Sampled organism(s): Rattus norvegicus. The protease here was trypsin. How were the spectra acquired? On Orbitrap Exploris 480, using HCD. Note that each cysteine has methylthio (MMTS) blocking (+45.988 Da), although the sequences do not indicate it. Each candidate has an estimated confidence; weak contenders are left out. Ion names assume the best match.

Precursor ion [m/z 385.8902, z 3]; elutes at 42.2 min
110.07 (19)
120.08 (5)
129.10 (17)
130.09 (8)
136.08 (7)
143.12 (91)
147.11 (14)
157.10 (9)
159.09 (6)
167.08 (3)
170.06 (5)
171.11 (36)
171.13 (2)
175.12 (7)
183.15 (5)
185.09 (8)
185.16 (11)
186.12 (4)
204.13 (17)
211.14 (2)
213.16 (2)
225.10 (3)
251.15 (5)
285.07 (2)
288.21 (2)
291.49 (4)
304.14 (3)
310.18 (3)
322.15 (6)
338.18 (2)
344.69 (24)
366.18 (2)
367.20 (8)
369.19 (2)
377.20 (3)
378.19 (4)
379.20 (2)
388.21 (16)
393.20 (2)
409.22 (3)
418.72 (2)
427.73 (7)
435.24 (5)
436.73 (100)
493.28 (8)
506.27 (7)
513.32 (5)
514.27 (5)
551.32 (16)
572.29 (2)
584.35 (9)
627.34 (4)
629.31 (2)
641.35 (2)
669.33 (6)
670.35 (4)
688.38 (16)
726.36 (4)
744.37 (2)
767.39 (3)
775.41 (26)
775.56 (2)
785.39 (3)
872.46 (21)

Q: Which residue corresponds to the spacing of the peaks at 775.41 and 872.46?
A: The residue mass of proline (P) is 97.05, which matches the gap of 97.05.

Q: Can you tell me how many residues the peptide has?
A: It has 11 residues.

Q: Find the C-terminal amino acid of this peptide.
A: Lysine, i.e. K.

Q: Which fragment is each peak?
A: y1 (147.11); y2 (204.13); y3 (367.20); y5 (551.32); y6 (688.38); y6++ (344.69); y7 (775.41); y7++ (388.21); y8 (872.46); y8++ (436.73); y8+++ (291.49); y9++ (493.28); b2 (171.11); y1-H2O (129.10); y1-NH3 (130.09); y2-H2O (186.12); y7-H2O++ (379.20); y8-H2O++ (427.73); a2 (143.12); int. PS-CO (157.10); int. PS-H2O (167.08); int. IP-CO (183.15); int. PS (185.09); int. VI-CO (185.16); int. IP (211.14); int. VI (213.16); int. SH (225.10); int. HL (251.15); int. PSH-H2O (304.14); int. PSH (322.15); int. SHL (338.18); int. SHLA (409.22); int. IPSH (435.24); int. PSHLA (506.27); int. PSHLAY (669.33); Imm-H (110.07); Imm-Y (136.08)

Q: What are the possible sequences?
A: AVIPSHLAYGK
Match probability: 99%